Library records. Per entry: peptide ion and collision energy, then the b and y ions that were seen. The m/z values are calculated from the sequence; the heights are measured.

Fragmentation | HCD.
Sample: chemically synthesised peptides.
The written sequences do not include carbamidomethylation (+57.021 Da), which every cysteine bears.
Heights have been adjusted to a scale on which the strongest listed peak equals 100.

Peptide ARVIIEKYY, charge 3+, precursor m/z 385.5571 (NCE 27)
182.08 5 y1
220.65 1 b4²⁺
228.15 18 b2
327.21 47 b3
345.14 13 y2
358.19 4 y5²⁺
440.30 100 b4
473.24 13 y3
487.30 3 b8²⁺
553.38 6 b5
602.28 33 y4
682.42 3 b6
715.37 12 y5

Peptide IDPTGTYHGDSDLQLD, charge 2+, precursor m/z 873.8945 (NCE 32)
134.04 36 y1
229.12 75 b2
247.13 96 y2
375.19 18 y3
572.75 46 b11²⁺
581.75 39 y10²⁺
630.26 30 b12²⁺
750.83 33 b14²⁺
885.41 16 b8
1057.46 12 b10
1144.49 100 b11
1259.52 58 b12
1320.57 15 y12
1372.60 61 b13
1500.66 43 b14
1518.67 18 y14

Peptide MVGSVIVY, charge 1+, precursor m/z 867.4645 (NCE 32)
231.12 74 b2
281.15 18 y2
288.14 56 b3
375.17 100 b4
474.24 67 b5
587.32 37 b6

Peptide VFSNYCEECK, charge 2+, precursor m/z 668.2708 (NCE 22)
147.11 5 y1
247.14 52 b2
307.14 10 y2
334.18 10 b3
436.19 6 y3
448.22 3 b4
501.69 1 y7²⁺
545.20 17 y8²⁺
565.23 7 y4
611.28 7 b5
618.74 30 y9²⁺
725.26 25 y5
771.31 1 b6
888.32 17 y6
900.36 1 b7
1002.37 16 y7
1029.40 2 b8
1089.40 100 y8
1189.43 1 b9
1236.47 8 y9

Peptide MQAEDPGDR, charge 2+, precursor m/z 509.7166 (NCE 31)
175.12 9 y1
222.61 2 y4²⁺
260.11 30 b2
331.14 8 b3
347.17 1 y3
444.22 100 y4
559.25 8 y5
575.21 1 b5
688.29 10 y6
759.33 54 y7
887.39 6 y8

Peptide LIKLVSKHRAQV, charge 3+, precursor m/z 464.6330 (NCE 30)
118.09 4 y1
227.18 7 b2
305.67 9 y5²⁺
355.27 1 b3
369.72 2 y6²⁺
413.24 6 y7²⁺
462.77 11 y8²⁺
468.35 3 b4
473.28 5 y4
519.31 26 y9²⁺
567.42 1 b5
583.36 100 y10²⁺
610.34 17 y5
637.91 2 b11²⁺
639.90 25 y11²⁺
738.44 3 y6
825.47 10 y7
924.54 5 y8
1037.62 2 y9

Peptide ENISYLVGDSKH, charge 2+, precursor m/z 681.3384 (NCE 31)
156.08 42 y1
244.09 100 b2
284.17 7 y2
357.18 22 b3
371.20 22 y3
444.21 7 b4
486.23 9 y4
503.25 9 y9²⁺
543.25 72 y5
559.80 11 y10²⁺
607.27 6 b5
642.32 63 y6
720.36 8 b6
755.40 56 y7
918.47 42 y8
1005.50 76 y9
1118.58 14 y10